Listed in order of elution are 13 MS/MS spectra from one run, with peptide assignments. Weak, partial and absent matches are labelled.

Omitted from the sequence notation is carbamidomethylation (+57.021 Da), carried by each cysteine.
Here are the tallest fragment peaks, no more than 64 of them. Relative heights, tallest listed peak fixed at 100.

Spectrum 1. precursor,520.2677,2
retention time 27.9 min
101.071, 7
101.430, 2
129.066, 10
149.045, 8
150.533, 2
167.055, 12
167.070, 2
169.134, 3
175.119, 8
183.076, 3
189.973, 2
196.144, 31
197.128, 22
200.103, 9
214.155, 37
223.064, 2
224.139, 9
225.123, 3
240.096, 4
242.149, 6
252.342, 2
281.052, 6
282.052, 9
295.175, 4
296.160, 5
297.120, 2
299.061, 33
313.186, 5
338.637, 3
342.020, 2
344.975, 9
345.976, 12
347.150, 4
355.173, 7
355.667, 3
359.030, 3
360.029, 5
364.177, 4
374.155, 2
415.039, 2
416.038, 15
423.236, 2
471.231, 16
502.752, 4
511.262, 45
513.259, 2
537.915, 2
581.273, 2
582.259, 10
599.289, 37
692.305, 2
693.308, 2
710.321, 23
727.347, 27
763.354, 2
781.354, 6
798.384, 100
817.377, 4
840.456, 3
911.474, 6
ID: QIAQQD[Dehydrated]AQR (85%); else something unlisted (15%)
Elemental formula: C42H70N16O15
Intensity explained: 62%
Cleavages seen: 6 of 8
Identified fragments:
m/z 798.384: y7
m/z 511.262: p-H2O²⁺
m/z 599.289: y5
m/z 214.155: a2
m/z 727.347: y6
m/z 710.321: y6-NH3
m/z 471.231: y4
m/z 582.259: y5-NH3
m/z 224.139: b2-H2O
m/z 200.103: int. AQ
m/z 175.119: y1
m/z 355.173: y6-H2O²⁺
m/z 101.071: a1
m/z 781.354: y7-NH3
m/z 242.149: b2
m/z 911.474: y8
m/z 313.186: b3
m/z 296.160: b3-NH3
m/z 295.175: b3-H2O
m/z 364.177: y6²⁺
m/z 225.123: b2-NH3
m/z 355.667: y6-NH3²⁺
m/z 581.273: y5-H2O
m/z 423.236: b4-H2O
m/z 297.120: int. QD[Dehydrated]A

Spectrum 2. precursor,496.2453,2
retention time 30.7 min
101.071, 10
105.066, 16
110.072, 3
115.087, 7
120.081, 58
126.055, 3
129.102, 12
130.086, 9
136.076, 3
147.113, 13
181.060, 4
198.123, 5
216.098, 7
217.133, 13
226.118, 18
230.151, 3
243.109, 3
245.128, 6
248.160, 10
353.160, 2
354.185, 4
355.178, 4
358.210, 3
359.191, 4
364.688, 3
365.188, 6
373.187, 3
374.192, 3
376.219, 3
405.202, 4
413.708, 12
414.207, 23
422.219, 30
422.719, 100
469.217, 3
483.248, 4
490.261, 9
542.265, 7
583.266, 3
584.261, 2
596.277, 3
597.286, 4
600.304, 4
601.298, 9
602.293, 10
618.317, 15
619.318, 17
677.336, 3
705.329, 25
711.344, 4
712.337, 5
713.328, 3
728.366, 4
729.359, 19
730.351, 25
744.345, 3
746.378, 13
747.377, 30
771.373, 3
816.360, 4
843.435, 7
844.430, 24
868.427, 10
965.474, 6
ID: FPQQNQTK as its M+1 isotope (90%)
Elemental formula: C43H67N13O14
Intensity explained: 67%
Cleavages seen: 7 of 7
Identified fragments:
m/z 422.719: y7²⁺+i
m/z 120.081: Imm-F
m/z 422.219: y7²⁺
m/z 747.377: y6+i
m/z 414.207: y7-NH3²⁺+i
m/z 729.359: y6-NH3
m/z 619.318: y5+i
m/z 618.317: y5
m/z 746.378: y6
m/z 147.113: y1
m/z 217.133: a2
m/z 129.102: y1-H2O
m/z 413.708: y7-NH3²⁺
m/z 248.160: y2
m/z 101.071: Imm-Q
m/z 601.298: y5-NH3
m/z 490.261: y4
m/z 130.086: y1-NH3
m/z 843.435: y7
m/z 245.128: b2
m/z 365.188: y6-H2O²⁺+i
m/z 728.366: y6-H2O
m/z 359.191: y3-NH3
m/z 597.286: int. PQQNQ+i
m/z 600.304: y5-H2O
m/z 355.178: b3-H2O
m/z 376.219: y3
m/z 230.151: y2-H2O
m/z 596.277: int. PQQNQ
m/z 373.187: b3
m/z 358.210: y3-H2O
m/z 364.688: y6-H2O²⁺

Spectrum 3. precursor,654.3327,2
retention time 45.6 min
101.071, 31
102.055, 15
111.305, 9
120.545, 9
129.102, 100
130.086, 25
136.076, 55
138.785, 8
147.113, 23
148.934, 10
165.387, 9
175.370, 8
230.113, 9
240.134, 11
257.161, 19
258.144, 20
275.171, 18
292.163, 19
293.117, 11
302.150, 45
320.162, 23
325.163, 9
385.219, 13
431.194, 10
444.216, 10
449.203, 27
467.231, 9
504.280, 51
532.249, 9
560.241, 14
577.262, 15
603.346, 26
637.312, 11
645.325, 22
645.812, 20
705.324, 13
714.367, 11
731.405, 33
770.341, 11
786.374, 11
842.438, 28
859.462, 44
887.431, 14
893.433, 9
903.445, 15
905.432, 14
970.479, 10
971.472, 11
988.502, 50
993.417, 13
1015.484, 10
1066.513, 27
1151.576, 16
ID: [Formyl]-KYEQQVTQQK (90%)
Elemental formula: C56H90N16O20
Intensity explained: 82%
Cleavages seen: 9 of 9
Identified fragments:
m/z 129.102: a1
m/z 136.076: Imm-Y
m/z 504.280: y4
m/z 988.502: y8
m/z 302.150: b2-H2O
m/z 859.462: y7
m/z 731.405: y6
m/z 101.071: Imm-Q
m/z 842.438: y7-NH3
m/z 449.203: b3
m/z 603.346: y5
m/z 130.086: y1-NH3
m/z 147.113: y1
m/z 320.162: b2
m/z 645.325: p-H2O²⁺
m/z 645.812: p-NH3²⁺
m/z 258.144: y2-NH3
m/z 257.161: y2-H2O
m/z 292.163: a2
m/z 275.171: y2
m/z 1151.576: y9
m/z 102.055: Imm-E
m/z 577.262: b4
m/z 887.431: b7-H2O
m/z 560.241: b4-NH3
m/z 905.432: b7
m/z 705.324: b5
m/z 385.219: y3-H2O
m/z 971.472: y8-NH3
m/z 786.374: b6-H2O
m/z 714.367: y6-NH3
m/z 431.194: b3-H2O
m/z 1015.484: b8-H2O
m/z 970.479: y8-H2O
m/z 444.216: b7-H2O²⁺
m/z 230.113: int. TQ

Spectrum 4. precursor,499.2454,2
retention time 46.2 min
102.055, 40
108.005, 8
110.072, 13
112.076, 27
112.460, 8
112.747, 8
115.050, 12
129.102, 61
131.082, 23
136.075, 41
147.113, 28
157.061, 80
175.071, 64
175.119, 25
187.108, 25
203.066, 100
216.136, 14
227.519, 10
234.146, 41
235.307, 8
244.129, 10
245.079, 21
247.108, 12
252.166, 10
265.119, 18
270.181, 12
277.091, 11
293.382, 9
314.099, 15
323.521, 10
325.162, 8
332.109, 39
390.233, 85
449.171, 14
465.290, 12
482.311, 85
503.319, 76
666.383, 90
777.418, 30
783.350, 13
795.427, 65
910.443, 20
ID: SDEYLK[Formyl]SK (90%)
Elemental formula: C43H68N10O17
Intensity explained: 66%
Cleavages seen: 7 of 7
Identified fragments:
m/z 203.066: b2
m/z 666.383: y5
m/z 390.233: y3
m/z 503.319: y4
m/z 795.427: y6
m/z 175.071: a2
m/z 129.102: y1-H2O
m/z 136.075: Imm-Y
m/z 234.146: y2
m/z 102.055: Imm-E
m/z 332.109: b3
m/z 777.418: y6-H2O
m/z 147.113: y1
m/z 245.079: int. DE
m/z 910.443: y7
m/z 314.099: b3-H2O
m/z 216.136: y2-H2O
m/z 270.181: int. LK[Formyl]
m/z 244.129: int. K[Formyl]S
m/z 252.166: y4²⁺

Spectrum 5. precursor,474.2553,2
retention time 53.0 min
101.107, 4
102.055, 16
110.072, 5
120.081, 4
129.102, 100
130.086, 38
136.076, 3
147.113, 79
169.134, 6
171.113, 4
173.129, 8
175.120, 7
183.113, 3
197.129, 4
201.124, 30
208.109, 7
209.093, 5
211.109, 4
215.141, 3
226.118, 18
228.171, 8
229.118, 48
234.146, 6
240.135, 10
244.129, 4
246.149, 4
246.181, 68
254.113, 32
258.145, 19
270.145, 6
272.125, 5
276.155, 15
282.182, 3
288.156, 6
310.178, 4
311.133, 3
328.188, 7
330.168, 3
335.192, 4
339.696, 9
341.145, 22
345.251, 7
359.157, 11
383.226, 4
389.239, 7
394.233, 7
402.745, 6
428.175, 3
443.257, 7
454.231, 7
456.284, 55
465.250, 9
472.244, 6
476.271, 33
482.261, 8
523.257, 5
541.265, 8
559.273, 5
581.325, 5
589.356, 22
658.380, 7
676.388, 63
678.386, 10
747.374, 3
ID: [Formyl]-DKSISLEK (90%)
Elemental formula: C40H70N10O16
Intensity explained: 62%
Cleavages seen: 7 of 7
Identified fragments:
m/z 129.102: y1-H2O
m/z 147.113: y1
m/z 676.388: y6
m/z 130.086: y1-NH3
m/z 476.271: y4
m/z 254.113: b2-H2O
m/z 201.124: int. SI
m/z 589.356: y5
m/z 341.145: b3-H2O
m/z 258.145: y2-H2O
m/z 102.055: Imm-E
m/z 276.155: y2
m/z 359.157: b3
m/z 465.250: p-H2O²⁺
m/z 541.265: b5-H2O
m/z 173.129: int. SI-CO
m/z 394.233: y7-NH3²⁺
m/z 389.239: y3
m/z 454.231: b4-H2O
m/z 658.380: y6-H2O
m/z 472.244: b4
m/z 288.156: int. SIS
m/z 402.745: y7²⁺
m/z 270.145: int. SIS-H2O
m/z 559.273: b5
m/z 272.125: b2
m/z 101.107: Imm-K
m/z 244.129: a2
m/z 183.113: int. SI-H2O
m/z 330.168: int. SLE

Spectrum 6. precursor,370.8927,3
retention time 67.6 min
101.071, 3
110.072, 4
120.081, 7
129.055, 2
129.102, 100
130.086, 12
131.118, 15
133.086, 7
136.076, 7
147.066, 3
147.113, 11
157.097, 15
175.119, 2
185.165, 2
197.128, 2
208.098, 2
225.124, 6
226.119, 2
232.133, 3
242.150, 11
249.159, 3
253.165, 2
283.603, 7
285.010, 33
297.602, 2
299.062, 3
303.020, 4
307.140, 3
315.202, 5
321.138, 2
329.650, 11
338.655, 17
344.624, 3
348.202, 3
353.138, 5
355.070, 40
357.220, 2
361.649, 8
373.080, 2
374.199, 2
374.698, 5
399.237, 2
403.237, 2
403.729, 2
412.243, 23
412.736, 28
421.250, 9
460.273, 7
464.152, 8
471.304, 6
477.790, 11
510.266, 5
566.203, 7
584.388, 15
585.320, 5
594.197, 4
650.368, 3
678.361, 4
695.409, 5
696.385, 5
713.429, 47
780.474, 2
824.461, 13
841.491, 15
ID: GVLQEIRPAK (99%)
Elemental formula: C49H87N15O14
Intensity explained: 54%
Cleavages seen: 7 of 9
Identified fragments:
m/z 129.102: a2
m/z 713.429: y6
m/z 412.736: y7-NH3²⁺
m/z 412.243: y7-H2O²⁺
m/z 584.388: y5
m/z 157.097: b2
m/z 841.491: y7
m/z 824.461: y7-NH3
m/z 130.086: y1-NH3
m/z 242.150: int. LQ
m/z 477.790: y8²⁺
m/z 147.113: y1
m/z 421.250: y7²⁺
m/z 471.304: y4
m/z 315.202: y3
m/z 101.071: Imm-Q
m/z 399.237: int. EIR
m/z 357.220: y6²⁺

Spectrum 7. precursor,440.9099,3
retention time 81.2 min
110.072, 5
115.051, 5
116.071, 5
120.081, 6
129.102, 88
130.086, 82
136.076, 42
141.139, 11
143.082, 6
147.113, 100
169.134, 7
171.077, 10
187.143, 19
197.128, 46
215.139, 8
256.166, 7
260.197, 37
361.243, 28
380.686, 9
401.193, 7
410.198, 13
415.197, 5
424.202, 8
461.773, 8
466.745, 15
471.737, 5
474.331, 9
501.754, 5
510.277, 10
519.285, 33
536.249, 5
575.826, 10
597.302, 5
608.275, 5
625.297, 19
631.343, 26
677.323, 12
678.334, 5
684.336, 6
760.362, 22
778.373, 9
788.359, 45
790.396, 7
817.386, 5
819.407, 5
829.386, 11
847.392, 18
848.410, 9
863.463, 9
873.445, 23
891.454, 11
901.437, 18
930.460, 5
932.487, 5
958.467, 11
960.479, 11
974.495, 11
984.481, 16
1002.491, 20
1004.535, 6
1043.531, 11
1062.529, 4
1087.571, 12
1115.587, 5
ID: ST[Dehydrated]LDREYITLK (50%); else S[Dehydrated]TLDREYITLK (40%)
Identified fragments (top candidate):
m/z 147.113: y1
m/z 129.102: y1-H2O
m/z 130.086: y1-NH3
m/z 197.128: int. T[Dehydrated]L
m/z 136.076: Imm-Y
m/z 260.197: y2
m/z 519.285: y8²⁺
m/z 361.243: y3
m/z 187.143: int. IT-CO
m/z 847.392: b7
m/z 960.479: b8
m/z 829.386: b7-H2O
m/z 171.077: b2
m/z 510.277: y8-H2O²⁺
m/z 575.826: y9²⁺
m/z 474.331: y4
m/z 424.202: b7²⁺
m/z 461.773: y7²⁺
m/z 215.139: int. IT
m/z 256.166: a3
m/z 169.134: int. T[Dehydrated]L-CO
m/z 143.082: a2
m/z 684.336: b6
m/z 932.487: a8
m/z 471.737: b8-H2O²⁺
m/z 415.197: b7-H2O²⁺

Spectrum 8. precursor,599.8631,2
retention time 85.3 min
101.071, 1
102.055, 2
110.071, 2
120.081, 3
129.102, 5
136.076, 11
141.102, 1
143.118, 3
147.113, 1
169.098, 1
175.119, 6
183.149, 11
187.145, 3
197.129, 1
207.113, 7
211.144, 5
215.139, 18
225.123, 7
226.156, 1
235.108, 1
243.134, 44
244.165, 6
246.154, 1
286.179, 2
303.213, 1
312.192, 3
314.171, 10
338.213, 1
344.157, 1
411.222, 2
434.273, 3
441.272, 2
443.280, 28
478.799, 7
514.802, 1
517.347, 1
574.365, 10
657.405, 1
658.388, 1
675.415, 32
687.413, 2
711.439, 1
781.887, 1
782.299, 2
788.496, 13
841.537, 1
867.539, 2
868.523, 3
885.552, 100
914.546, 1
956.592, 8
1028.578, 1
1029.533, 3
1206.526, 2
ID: [Formyl]-TIAPITGTIKR (80%); else something unlisted (20%)
Identified fragments:
m/z 885.552: y8
m/z 243.134: b2
m/z 675.415: y6
m/z 443.280: y8²⁺
m/z 215.139: a2
m/z 788.496: y7
m/z 183.149: int. PI-CO
m/z 574.365: y5
m/z 314.171: b3
m/z 956.592: y9
m/z 225.123: b2-H2O
m/z 478.799: y9²⁺
m/z 175.119: y1
m/z 211.144: int. PI
m/z 868.523: y8-NH3
m/z 434.273: y8-H2O²⁺
m/z 312.192: int. PIT
m/z 411.222: b4
m/z 286.179: a3
m/z 102.055: a1
m/z 867.539: y8-H2O
m/z 169.098: int. AP
m/z 141.102: int. AP-CO
m/z 657.405: y6-H2O
m/z 338.213: y6²⁺
m/z 517.347: y4
m/z 658.388: y6-NH3
m/z 303.213: y2

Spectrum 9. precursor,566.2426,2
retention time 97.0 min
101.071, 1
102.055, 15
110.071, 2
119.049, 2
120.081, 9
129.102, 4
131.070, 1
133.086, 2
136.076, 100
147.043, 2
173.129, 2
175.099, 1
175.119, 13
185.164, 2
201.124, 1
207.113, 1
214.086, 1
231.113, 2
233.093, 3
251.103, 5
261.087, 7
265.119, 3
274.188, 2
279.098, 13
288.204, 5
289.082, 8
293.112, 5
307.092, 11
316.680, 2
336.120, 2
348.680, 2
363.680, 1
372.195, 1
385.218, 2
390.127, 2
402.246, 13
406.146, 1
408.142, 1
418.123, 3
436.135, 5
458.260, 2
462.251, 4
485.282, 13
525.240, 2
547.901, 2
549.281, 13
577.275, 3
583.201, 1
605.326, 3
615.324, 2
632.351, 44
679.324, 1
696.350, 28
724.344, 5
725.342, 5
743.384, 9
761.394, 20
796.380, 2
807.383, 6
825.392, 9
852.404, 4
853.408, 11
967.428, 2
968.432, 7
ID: [Formyl]-DYEFM[Oxidation]NIR (85%); else something unlisted (15%)
Elemental formula: C49H70N12O17S
Intensity explained: 76%
Cleavages seen: 6 of 7
Identified fragments:
m/z 136.076: Imm-Y
m/z 632.351: y5-CH4SO
m/z 696.350: y5
m/z 761.394: y6-CH4SO
m/z 102.055: Imm-E
m/z 485.282: y4-CH4SO
m/z 175.119: y1
m/z 549.281: y4
m/z 402.246: y3
m/z 279.098: a2
m/z 307.092: b2
m/z 825.392: y6
m/z 120.081: Imm-F
m/z 289.082: b2-H2O
m/z 807.383: y6-H2O
m/z 436.135: b3
m/z 293.112: int. YE
m/z 288.204: y2
m/z 418.123: b3-H2O
m/z 265.119: int. YE-CO
m/z 385.218: y3-NH3
m/z 348.680: y5²⁺
m/z 316.680: y5-CH4SO²⁺
m/z 583.201: b4
m/z 408.142: a3
m/z 679.324: y5-NH3

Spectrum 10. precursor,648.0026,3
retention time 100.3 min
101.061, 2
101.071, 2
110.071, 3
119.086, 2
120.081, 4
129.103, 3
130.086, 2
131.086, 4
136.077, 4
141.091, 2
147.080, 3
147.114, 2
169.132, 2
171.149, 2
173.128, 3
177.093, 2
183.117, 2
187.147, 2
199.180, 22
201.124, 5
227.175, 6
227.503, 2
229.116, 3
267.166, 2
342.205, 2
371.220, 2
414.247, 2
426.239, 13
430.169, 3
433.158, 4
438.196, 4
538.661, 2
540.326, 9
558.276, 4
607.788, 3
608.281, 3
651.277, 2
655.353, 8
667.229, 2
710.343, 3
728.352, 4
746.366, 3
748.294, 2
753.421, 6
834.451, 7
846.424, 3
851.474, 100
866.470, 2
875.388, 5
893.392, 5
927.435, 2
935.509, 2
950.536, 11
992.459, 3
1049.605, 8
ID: LLDTDTSM[Oxidation]VVPVDTHIR[Methyl] (65%); else LLDTDTSM[Oxidation]VVPVD[Methyl]THIR (20%); else something unlisted (15%)
Identified fragments (top candidate):
m/z 851.474: y7
m/z 199.180: a2
m/z 426.239: y7²⁺
m/z 950.536: y8
m/z 540.326: y4
m/z 655.353: y5
m/z 1049.605: y9
m/z 834.451: y7-NH3
m/z 227.175: b2
m/z 875.388: b8-H2O
m/z 893.392: b8
m/z 201.124: int. LD-CO
m/z 728.352: b7-H2O
m/z 433.158: int. DTDT
m/z 558.276: b5
m/z 992.459: b9
m/z 229.116: int. LD
m/z 110.071: Imm-H
m/z 342.205: b3

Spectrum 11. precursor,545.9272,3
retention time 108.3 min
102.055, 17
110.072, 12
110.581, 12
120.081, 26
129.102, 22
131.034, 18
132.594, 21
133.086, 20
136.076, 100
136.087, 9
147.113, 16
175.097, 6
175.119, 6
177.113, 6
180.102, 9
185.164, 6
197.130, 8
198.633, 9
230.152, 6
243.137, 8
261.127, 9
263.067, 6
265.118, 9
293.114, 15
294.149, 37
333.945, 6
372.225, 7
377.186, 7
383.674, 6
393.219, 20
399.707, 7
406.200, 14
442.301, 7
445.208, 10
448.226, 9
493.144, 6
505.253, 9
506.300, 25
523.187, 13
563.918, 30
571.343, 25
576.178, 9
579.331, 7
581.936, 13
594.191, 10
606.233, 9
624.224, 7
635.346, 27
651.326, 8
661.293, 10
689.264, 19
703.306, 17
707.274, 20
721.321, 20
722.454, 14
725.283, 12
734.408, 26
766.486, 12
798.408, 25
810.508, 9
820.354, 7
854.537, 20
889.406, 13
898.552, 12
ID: IMM[Dioxidation]DTTLYELVM[Oxidation]K (60%); else IM[Dioxidation]MDTTLYELVM[Oxidation]K (25%); else something unlisted (15%)
Identified fragments (top candidate):
m/z 136.076: Imm-Y
m/z 294.149: y2
m/z 635.346: y5
m/z 734.408: y6-CH4SO
m/z 506.300: y4
m/z 798.408: y6
m/z 571.343: y5-CH4SO
m/z 129.102: y1-H2O
m/z 393.219: y3
m/z 707.274: b6-H2O
m/z 102.055: Imm-E
m/z 147.113: y1
m/z 406.200: int. LYE
m/z 523.187: b4
m/z 725.283: b6
m/z 606.233: b5-H2O
m/z 820.354: b7-H2O
m/z 399.707: y6²⁺
m/z 442.301: y4-CH4SO
m/z 230.152: y2-CH4SO

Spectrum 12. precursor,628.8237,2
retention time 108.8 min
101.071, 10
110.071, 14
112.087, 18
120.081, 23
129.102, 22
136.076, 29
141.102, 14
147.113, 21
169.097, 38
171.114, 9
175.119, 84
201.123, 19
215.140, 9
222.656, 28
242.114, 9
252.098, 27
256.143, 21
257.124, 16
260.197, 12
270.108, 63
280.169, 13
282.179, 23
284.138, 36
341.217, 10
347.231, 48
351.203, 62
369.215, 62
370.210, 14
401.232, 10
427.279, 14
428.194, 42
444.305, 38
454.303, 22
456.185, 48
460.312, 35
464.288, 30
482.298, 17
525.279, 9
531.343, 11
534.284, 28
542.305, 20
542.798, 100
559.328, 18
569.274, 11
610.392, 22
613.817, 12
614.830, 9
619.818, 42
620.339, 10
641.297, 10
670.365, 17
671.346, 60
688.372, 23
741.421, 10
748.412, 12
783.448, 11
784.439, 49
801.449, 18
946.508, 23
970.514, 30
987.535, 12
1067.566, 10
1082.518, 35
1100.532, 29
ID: [Formyl]-GSPWIEDLRR (90%)
Elemental formula: C55H85N17O17
Intensity explained: 55%
Cleavages seen: 7 of 9
Identified fragments:
m/z 542.798: y8²⁺
m/z 175.119: y1
m/z 270.108: b3
m/z 671.346: y5-NH3
m/z 784.439: y6-NH3
m/z 456.185: b4
m/z 619.818: p-H2O²⁺
m/z 428.194: a4
m/z 444.305: y3
m/z 284.138: int. PW
m/z 1082.518: b9
m/z 970.514: y7-NH3
m/z 534.284: y8-NH3²⁺
m/z 252.098: b3-H2O
m/z 688.372: y5
m/z 256.143: int. PW-CO
m/z 542.305: y4-NH3
m/z 112.087: Imm-R-NH3
m/z 801.449: y6
m/z 559.328: y4
m/z 670.365: y5-H2O
m/z 427.279: y3-NH3
m/z 987.535: y7
m/z 569.274: b5
m/z 783.448: y6-H2O
m/z 401.232: y6²⁺
m/z 641.297: int. PWIED
m/z 1067.566: y8-NH3
m/z 242.114: a3

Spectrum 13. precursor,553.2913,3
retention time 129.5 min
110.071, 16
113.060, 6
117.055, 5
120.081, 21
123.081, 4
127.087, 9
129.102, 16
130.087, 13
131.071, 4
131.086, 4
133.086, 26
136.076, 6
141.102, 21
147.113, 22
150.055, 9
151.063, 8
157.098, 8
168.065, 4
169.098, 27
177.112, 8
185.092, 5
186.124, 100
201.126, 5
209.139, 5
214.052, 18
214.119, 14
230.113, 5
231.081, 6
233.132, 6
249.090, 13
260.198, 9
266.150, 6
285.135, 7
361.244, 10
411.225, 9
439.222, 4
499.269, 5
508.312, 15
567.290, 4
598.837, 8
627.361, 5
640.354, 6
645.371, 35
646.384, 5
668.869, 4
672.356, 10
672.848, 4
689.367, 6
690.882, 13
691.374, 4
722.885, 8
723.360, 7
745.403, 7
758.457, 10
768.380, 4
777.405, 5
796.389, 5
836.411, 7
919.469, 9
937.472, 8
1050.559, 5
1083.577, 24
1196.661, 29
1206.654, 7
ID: NVTM[Oxidation]ID[Dehydrated]DLIHFTLK (45%); else NVTM[Oxidation]IDD[Dehydrated]LIHFTLK (45%)
Identified fragments (top candidate):
m/z 186.124: a2
m/z 645.371: y5
m/z 1196.661: y10
m/z 1083.577: y9
m/z 147.113: y1
m/z 120.081: Imm-F
m/z 110.071: Imm-H
m/z 129.102: y1-H2O
m/z 508.312: y4
m/z 214.119: b2
m/z 249.090: int. TM[Oxidation]
m/z 130.087: y1-NH3
m/z 690.882: y12-CH4SO²⁺
m/z 758.457: y6
m/z 361.244: y3
m/z 672.356: y11²⁺
m/z 260.198: y2
m/z 598.837: y10²⁺
m/z 722.885: y12²⁺
m/z 836.411: b8-CH4SO
m/z 285.135: int. HF
m/z 231.081: int. TM[Oxidation]-H2O
m/z 640.354: y11-CH4SO²⁺
m/z 499.269: int. IHFT
m/z 627.361: y5-H2O
m/z 439.222: int. ID[Dehydrated]DL

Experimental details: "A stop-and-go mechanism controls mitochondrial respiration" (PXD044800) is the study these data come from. This one is from Saccharomyces cerevisiae. Sample details: material: mitochondria. Protease used: trypsin. The measurements were made on Orbitrap Exploris 480.